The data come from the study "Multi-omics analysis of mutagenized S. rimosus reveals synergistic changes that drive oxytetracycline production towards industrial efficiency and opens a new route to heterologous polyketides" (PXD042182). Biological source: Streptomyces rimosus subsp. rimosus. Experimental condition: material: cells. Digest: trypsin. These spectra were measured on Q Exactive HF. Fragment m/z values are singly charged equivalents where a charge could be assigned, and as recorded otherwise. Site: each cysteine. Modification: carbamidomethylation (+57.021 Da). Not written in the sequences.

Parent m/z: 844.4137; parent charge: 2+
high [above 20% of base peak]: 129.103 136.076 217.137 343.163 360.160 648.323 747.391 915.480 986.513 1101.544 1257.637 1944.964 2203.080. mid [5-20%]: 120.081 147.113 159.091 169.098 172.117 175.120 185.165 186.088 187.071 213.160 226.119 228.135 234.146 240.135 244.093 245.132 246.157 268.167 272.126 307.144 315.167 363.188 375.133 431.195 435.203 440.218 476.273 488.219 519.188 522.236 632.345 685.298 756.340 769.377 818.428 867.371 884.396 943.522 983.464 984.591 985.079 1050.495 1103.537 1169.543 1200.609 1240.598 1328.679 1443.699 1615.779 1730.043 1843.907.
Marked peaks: 147.113 [y1+ +K] | 363.188 [y3+ +TD] | 476.273 [y4+ +L] | 648.323 [y6+ +GD] | 747.391 [y7+ +V] | 818.428 [y8+ +A] | 915.480 [y9+ +P] | 986.513 [y10+ +A] | 1101.544 [y11+ +D] | 1200.609 [y12+ +V] | 1257.637 [y13+ +G] | 1328.679 [y14+ +A] | 1443.699 [y15+ +D] | 245.132 [b2+ +ML] | 360.160 [b3+ +D] | 431.195 [b4+ +A] | 488.219 [b5+ +G] | 129.103 [y1-H2O+] | 1240.598 [y13-NH3+] | 217.137 [a2+] | 169.098 [internal-AP] | 187.071 [internal-DA] | 228.135 [internal-AGV] | 240.135 [internal-APA] | 244.093 [internal-DAG] | 268.167 [internal-PAV] | 272.126 [internal-GVD] | 343.163 [internal-DAGV] | 440.218 [internal-PAVGD]
Suggested sequence: MLDAGVDAPAVGDLTDK
Match confidence: 99%
Mods: none | Formula: C71H118N18O27S | Calculated monoisotopic mass: 1686.8135 Da | Precursor error: -0.4 ppm | Matched intensity: 60% | Bond coverage: 13 of 16 | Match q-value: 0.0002 | Precursor neutral mass: 1686.813 Da | Residues the ladder does not order: M1-L2, G12-D13, T15-D16